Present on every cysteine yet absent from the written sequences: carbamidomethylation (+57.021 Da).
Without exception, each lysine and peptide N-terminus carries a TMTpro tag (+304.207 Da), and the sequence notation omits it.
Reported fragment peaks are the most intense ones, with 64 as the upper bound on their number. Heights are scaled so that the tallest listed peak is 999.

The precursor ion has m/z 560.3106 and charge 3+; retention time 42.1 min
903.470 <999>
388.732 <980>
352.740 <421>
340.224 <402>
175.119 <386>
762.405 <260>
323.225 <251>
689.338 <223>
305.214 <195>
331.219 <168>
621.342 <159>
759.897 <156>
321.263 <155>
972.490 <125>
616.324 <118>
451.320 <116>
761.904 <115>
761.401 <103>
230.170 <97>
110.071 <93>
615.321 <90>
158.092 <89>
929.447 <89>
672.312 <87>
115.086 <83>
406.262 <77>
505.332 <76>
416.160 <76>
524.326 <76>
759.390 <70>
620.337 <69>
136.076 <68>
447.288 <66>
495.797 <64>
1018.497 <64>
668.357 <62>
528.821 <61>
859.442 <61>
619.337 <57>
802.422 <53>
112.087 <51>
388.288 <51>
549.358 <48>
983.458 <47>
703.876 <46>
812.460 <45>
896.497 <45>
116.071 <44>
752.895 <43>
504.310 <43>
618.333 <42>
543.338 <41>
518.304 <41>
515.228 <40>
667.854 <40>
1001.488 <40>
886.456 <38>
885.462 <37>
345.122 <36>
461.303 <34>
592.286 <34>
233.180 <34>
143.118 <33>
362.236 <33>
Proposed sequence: TVRDTLPSCAVR, 99%
Chemical formula: C64[13C]7H124N20[15N]2O22S
Monoisotopic mass: 1677.9157 Da
Intensity explained: 48%
Bond coverage: 9 of 11
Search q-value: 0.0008
Protein's organism: Homo sapiens
Peaks accounted for:
903.470 <999> = y8
388.732 <980> = b4^2
352.740 <421> = n/a
340.224 <402> = n/a
175.119 <386> = y1
762.405 <260> = n/a
323.225 <251> = n/a
689.338 <223> = y6
305.214 <195> = cleaved tag
331.219 <168> = b3^2
621.342 <159> = n/a
759.897 <156> = n/a
321.263 <155> = n/a
972.490 <125> = n/a
616.324 <118> = n/a
451.320 <116> = n/a
761.904 <115> = n/a
761.401 <103> = n/a
230.170 <97> = n/a
110.071 <93> = n/a
615.321 <90> = n/a
158.092 <89> = y1-NH3
929.447 <89> = n/a
672.312 <87> = y6-NH3
115.086 <83> = n/a
406.262 <77> = b1
505.332 <76> = b2
416.160 <76> = internal PSCA
524.326 <76> = n/a
759.390 <70> = n/a
620.337 <69> = n/a
136.076 <68> = n/a
447.288 <66> = n/a
495.797 <64> = b6^2
1018.497 <64> = y9
668.357 <62> = b9^2 iso1
528.821 <61> = n/a
859.442 <61> = n/a
619.337 <57> = n/a
802.422 <53> = y7
112.087 <51> = imm. R-NH3
388.288 <51> = n/a
549.358 <48> = n/a
983.458 <47> = n/a
703.876 <46> = n/a
812.460 <45> = n/a
896.497 <45> = n/a
116.071 <44> = n/a
752.895 <43> = n/a
504.310 <43> = n/a
618.333 <42> = n/a
543.338 <41> = n/a
518.304 <41> = n/a
515.228 <40> = internal PSCAV
667.854 <40> = b9^2
1001.488 <40> = n/a
886.456 <38> = n/a
885.462 <37> = y8-H2O
345.122 <36> = internal PSC
461.303 <34> = n/a
592.286 <34> = y5
233.180 <34> = n/a
143.118 <33> = n/a
362.236 <33> = n/a

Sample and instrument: The sample was taken from Homo sapiens. Peptides were generated by digestion with trypsin. For these measurements the instrument was Orbitrap Exploris 480 and fragmentation was done by HCD.